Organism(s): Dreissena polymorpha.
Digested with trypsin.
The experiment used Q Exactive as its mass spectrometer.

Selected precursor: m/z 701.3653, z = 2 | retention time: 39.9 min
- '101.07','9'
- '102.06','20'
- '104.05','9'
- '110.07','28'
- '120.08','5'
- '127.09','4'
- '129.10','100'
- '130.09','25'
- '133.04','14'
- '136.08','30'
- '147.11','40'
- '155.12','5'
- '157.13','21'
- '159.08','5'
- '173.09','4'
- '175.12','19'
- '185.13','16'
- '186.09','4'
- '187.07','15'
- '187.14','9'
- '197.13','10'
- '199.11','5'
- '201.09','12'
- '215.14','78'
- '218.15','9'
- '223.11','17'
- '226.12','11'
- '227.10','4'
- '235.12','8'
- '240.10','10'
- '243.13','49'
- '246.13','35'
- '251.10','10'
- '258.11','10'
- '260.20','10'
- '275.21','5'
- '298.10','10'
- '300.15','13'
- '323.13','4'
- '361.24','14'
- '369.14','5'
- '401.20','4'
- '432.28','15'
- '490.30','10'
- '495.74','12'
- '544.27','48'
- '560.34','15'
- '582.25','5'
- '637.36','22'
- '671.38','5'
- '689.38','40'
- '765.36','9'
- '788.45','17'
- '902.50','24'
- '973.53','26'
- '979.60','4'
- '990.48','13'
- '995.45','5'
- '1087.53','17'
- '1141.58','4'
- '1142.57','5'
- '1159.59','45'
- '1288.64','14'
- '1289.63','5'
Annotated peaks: 147.11 y1 +K, 260.20 y2 +L, 361.24 y3 +T, 432.28 y4 +A, 560.34 y5 +Q, 689.38 y6 +E, 788.45 y7 +V, 902.50 y8 +N, 973.53 y9 +A, 1159.59 y11 +GE, 1288.64 y12 +E, 243.13 b2 +IE, 300.15 b3 +G, 129.10 y1-H2O, 130.09 y1-NH3, 671.38 y6-H2O, 1141.58 y11-H2O, 1142.57 y11-NH3, 215.14 a2, 159.08 int(EG-CO), 173.09 int(AT), 186.09 int(AN), 187.07 int(EG), 201.09 int(EA), 240.10 int(EQ-H2O), 258.11 int(EQ), 101.07 immonium Q, 102.06 immonium E
First choice: IEGEANVEQATLK (very high, 99%)
PTMs: none; Calculated mass: 1400.7147 Da; Error: +0.9 ppm; Share of listed intensity explained: 58%; Bonds covered: 12 of 12; Species: Dreissena polymorpha; Precursor neutral mass: 1400.716 Da; Residues whose order the peaks leave open: none